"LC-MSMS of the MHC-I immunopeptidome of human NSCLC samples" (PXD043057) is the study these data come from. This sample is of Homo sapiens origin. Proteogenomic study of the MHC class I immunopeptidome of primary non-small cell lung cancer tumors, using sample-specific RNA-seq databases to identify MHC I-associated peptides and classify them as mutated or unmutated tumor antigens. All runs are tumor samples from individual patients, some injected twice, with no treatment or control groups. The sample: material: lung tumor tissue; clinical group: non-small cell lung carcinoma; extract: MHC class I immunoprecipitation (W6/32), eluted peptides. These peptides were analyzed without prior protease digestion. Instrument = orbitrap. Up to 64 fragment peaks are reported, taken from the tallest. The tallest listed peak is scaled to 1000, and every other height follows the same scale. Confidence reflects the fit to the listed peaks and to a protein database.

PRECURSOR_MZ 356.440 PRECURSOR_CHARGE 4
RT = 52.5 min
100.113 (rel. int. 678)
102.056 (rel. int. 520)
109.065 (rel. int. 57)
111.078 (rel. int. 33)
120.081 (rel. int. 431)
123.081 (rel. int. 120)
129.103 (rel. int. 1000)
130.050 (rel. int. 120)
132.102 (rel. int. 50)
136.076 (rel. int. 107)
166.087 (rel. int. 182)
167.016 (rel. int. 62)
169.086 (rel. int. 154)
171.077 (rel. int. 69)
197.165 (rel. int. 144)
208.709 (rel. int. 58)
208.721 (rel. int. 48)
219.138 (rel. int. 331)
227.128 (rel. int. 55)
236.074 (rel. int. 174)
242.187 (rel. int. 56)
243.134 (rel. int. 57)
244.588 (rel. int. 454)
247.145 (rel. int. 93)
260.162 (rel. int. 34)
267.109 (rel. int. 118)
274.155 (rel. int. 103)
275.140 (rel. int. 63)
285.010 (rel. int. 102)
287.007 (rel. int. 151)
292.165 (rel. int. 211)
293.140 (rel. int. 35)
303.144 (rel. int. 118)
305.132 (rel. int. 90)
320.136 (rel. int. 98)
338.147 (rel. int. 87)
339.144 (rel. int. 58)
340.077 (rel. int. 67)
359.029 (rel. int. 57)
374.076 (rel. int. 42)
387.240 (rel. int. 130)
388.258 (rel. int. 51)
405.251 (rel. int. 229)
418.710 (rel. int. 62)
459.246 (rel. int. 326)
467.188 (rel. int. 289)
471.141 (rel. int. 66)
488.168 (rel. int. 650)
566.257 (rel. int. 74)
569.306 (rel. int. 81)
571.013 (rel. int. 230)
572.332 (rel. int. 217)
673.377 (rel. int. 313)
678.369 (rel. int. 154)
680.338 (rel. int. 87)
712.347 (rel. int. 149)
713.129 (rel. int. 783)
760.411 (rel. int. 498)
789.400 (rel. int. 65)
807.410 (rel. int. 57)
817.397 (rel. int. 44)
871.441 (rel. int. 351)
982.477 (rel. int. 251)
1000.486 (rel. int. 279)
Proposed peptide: KYLEESTIRHF
Certainty: 99%
Share of listed intensity explained: 34%
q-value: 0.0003
Organism: Homo sapiens
Measured neutral mass: 1421.731 Da
Residues whose order the peaks leave open: K1-Y2
Assignments:
100.113 (rel. int. 678) (n/a)
102.056 (rel. int. 520) (E immonium)
109.065 (rel. int. 57) (n/a)
111.078 (rel. int. 33) (n/a)
120.081 (rel. int. 431) (F immonium)
123.081 (rel. int. 120) (n/a)
129.103 (rel. int. 1000) (n/a)
130.050 (rel. int. 120) (n/a)
132.102 (rel. int. 50) (n/a)
136.076 (rel. int. 107) (Y immonium)
166.087 (rel. int. 182) (y1)
167.016 (rel. int. 62) (n/a)
169.086 (rel. int. 154) (n/a)
171.077 (rel. int. 69) (n/a)
197.165 (rel. int. 144) (n/a)
208.709 (rel. int. 58) (n/a)
208.721 (rel. int. 48) (n/a)
219.138 (rel. int. 331) (n/a)
227.128 (rel. int. 55) (n/a)
236.074 (rel. int. 174) (n/a)
242.187 (rel. int. 56) (n/a)
243.134 (rel. int. 57) (n/a)
244.588 (rel. int. 454) (n/a)
247.145 (rel. int. 93) (n/a)
260.162 (rel. int. 34) (n/a)
267.109 (rel. int. 118) (n/a)
274.155 (rel. int. 103) (b2-H2O)
275.140 (rel. int. 63) (b2-NH3)
285.010 (rel. int. 102) (n/a)
287.007 (rel. int. 151) (n/a)
292.165 (rel. int. 211) (b2)
293.140 (rel. int. 35) (n/a)
303.144 (rel. int. 118) (y2)
305.132 (rel. int. 90) (n/a)
320.136 (rel. int. 98) (n/a)
338.147 (rel. int. 87) (n/a)
339.144 (rel. int. 58) (n/a)
340.077 (rel. int. 67) (n/a)
359.029 (rel. int. 57) (n/a)
374.076 (rel. int. 42) (n/a)
387.240 (rel. int. 130) (b3-H2O)
388.258 (rel. int. 51) (n/a)
405.251 (rel. int. 229) (b3)
418.710 (rel. int. 62) (n/a)
459.246 (rel. int. 326) (y3)
467.188 (rel. int. 289) (n/a)
471.141 (rel. int. 66) (n/a)
488.168 (rel. int. 650) (n/a)
566.257 (rel. int. 74) (n/a)
569.306 (rel. int. 81) (n/a)
571.013 (rel. int. 230) (n/a)
572.332 (rel. int. 217) (y4)
673.377 (rel. int. 313) (y5)
678.369 (rel. int. 154) (n/a)
680.338 (rel. int. 87) (n/a)
712.347 (rel. int. 149) (n/a)
713.129 (rel. int. 783) (n/a)
760.411 (rel. int. 498) (y6)
789.400 (rel. int. 65) (n/a)
807.410 (rel. int. 57) (n/a)
817.397 (rel. int. 44) (n/a)
871.441 (rel. int. 351) (y7-H2O)
982.477 (rel. int. 251) (n/a)
1000.486 (rel. int. 279) (y8-H2O)